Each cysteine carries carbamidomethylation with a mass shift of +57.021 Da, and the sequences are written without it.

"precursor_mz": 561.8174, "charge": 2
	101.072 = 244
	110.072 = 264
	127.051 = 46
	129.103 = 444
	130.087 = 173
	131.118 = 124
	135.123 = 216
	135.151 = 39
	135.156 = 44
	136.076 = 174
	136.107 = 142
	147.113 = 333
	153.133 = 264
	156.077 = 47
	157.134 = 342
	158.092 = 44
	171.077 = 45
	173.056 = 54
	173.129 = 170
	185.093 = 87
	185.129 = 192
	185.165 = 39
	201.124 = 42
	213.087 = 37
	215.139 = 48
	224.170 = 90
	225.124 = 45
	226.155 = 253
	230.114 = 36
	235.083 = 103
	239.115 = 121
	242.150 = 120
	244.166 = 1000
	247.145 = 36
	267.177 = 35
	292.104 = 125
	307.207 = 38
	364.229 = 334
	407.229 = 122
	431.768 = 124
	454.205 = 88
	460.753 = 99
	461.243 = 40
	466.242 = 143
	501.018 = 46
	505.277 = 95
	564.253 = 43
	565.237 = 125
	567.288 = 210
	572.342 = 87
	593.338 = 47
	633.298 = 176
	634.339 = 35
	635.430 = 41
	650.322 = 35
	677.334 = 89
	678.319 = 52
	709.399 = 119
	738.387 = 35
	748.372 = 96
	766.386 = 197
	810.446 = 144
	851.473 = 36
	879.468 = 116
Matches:
- LAQTHTNIPK (99%)
Modifications: none | Elemental formula: C49H83N15O15 | Monoisotopic mass: 1121.6193 Da | Precursor mass error: +0.8 ppm | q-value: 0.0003 | Protein: Dipeptidase 1 (Dpep1, P31428) | Location: 61-70 | Organism: Mus musculus | Measured neutral mass: 1121.620 Da
What each peak is: 244.166 -> y2, 129.103 -> y1-H2O, 157.134 -> a2, 147.113 -> y1, 110.072 -> imm(H), 226.155 -> y2-H2O, 101.072 -> imm(Q), 766.386 -> b7, 185.129 -> b2, 130.087 -> y1-NH3, 810.446 -> y7, 466.242 -> internal HTNI, 709.399 -> y6, 879.468 -> b8, 460.753 -> y8-H2O^2, 748.372 -> b7-H2O, 505.277 -> y9^2, 454.205 -> internal THTN, 572.342 -> y5, 461.243 -> y8-NH3^2, 851.473 -> a8, 738.387 -> a7, 634.339 -> b6-H2O

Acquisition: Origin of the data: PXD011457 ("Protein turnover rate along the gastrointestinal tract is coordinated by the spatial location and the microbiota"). The material is from Mus musculus. Sample conditions: treatment: germ-free. Protein cleavage by trypsin. Peptides were fragmented with HCD.